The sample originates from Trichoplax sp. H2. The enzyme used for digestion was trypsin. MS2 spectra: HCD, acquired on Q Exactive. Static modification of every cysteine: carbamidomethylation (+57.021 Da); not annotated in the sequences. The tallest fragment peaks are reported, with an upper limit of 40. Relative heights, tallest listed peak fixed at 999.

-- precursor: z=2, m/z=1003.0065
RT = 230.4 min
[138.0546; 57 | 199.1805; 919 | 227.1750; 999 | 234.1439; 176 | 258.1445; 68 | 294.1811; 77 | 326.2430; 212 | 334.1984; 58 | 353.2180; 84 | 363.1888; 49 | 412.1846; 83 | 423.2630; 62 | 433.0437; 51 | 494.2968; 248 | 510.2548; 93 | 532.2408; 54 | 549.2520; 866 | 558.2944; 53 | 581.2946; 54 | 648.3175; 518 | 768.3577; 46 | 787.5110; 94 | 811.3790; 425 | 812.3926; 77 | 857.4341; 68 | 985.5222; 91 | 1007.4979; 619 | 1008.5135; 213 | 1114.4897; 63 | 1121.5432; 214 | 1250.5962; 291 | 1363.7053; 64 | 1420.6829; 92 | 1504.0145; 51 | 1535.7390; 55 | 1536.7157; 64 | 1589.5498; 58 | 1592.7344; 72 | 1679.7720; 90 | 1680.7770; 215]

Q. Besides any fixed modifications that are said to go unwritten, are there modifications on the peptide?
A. Yes, this peptide has deamidation on N6.

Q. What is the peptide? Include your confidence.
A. IIVSGN[Deamidated]GLENPVYVGEESK
Match probability: 98%

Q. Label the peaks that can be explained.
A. 227.1750 b2 | 199.1805 a2 | 549.2520 y5 | 1007.4979 y9 | 648.3175 y6 | 811.3790 y7 | 1250.5962 y11 | 1121.5432 y10 | 326.2430 b3 | 234.1439 y2 | 1420.6829 y13 | 1679.7720 y16 | 1592.7344 y15 | 1535.7390 y14 | 363.1888 y3 | 768.3577 y14++

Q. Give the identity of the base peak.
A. m/z 227.1750, ion b2, the first 2 residues (II), charge 1+.

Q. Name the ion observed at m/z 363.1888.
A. mz=363.1888; ion=y3; description=the last 3 residues (ESK), charge 1+

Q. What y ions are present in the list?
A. y2, y3, y5, y6, y7, y9, y10, y11, y13, y14, y15 and y16.